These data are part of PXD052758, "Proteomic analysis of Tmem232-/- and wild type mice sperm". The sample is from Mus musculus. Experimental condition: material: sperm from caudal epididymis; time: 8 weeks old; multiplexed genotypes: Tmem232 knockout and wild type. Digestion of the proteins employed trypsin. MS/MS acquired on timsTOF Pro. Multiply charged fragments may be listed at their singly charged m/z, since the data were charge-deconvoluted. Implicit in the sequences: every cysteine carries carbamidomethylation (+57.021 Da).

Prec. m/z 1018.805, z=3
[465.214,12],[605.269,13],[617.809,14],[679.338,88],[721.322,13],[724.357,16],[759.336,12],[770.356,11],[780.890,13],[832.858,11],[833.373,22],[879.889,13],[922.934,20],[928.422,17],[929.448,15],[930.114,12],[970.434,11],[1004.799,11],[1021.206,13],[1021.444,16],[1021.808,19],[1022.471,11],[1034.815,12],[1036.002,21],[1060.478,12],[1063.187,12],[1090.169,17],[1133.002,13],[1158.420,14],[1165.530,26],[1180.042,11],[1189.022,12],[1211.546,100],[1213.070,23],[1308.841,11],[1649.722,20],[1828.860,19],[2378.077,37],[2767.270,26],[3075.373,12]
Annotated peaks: y13 1211.55 | b8 679.34 | y10 928.42 | y18^2 832.86 | y25-NH3^2 1180.04 | y20^2 970.43
Best candidate: GLP[+15.9949]GP[+15.9949]PGAPGPQGFQGP[+15.9949]PGEPGEP[+15.9949]GGSGPMGPR (prob. 0.10); alternatively GLP[+15.9949]GP[+15.9949]PGAPGPQGFQGPP[+15.9949]GEPGEPGGSGPMGP[+15.9949]R (prob. 0.10); alternatively GLP[+15.9949]GPP[+15.9949]GAPGPQGFQGP[+15.9949]PGEPGEPGGSGPMGP[+15.9949]R (prob. 0.10)
Observed mass: 3053.393 Da